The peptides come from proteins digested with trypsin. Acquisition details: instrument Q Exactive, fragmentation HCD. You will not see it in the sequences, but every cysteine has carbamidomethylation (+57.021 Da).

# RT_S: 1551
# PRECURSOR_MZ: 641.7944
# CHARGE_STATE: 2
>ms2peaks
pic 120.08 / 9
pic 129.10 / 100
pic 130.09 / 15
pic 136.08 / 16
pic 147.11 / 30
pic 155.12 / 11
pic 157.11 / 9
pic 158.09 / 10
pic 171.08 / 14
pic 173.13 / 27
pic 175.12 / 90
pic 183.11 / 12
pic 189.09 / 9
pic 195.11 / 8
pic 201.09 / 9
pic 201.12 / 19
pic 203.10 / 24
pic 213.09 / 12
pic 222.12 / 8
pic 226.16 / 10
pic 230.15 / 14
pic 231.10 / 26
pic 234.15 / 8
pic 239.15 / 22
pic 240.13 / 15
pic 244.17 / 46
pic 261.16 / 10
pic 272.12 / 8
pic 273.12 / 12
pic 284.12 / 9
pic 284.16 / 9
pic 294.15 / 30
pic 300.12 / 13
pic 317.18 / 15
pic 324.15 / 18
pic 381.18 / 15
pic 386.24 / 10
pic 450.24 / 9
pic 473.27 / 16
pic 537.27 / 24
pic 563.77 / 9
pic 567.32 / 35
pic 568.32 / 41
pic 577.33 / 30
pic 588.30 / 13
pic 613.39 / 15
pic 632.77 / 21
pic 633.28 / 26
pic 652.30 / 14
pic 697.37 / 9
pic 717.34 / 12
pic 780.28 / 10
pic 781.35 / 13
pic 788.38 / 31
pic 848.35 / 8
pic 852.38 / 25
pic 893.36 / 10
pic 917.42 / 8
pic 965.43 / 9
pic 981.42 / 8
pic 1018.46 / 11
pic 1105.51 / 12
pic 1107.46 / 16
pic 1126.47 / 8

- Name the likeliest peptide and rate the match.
  ISTEAEDSGVM(+15.99)K (99%)

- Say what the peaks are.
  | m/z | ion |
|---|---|
| 147.11 | y1 |
| 294.15 | y2 |
| 450.24 | y4 |
| 537.27 | y5 |
| 652.30 | y6 |
| 852.38 | y8 |
| 981.42 | y9 |
| 201.12 | b2 |
| 129.10 | y1-H2O |
| 130.09 | y1-NH3 |
| 230.15 | y2-CH4SO |
| 386.24 | y4-CH4SO |
| 473.27 | y5-CH4SO |
| 588.30 | y6-CH4SO |
| 717.34 | y7-CH4SO |
| 788.38 | y8-CH4SO |
| 917.42 | y9-CH4SO |
| 1018.46 | y10-CH4SO |
| 1105.51 | y11-CH4SO |
| 183.11 | b2-H2O |
| 284.16 | b3-H2O |
| 173.13 | a2 |
| 633.28 | parent-NH3²⁺ |

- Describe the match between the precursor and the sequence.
  The error is -1.2 ppm, given a calculated m/z of 641.7952.

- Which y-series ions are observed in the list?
  y1, y2, y4, y5, y6, y8 and y9.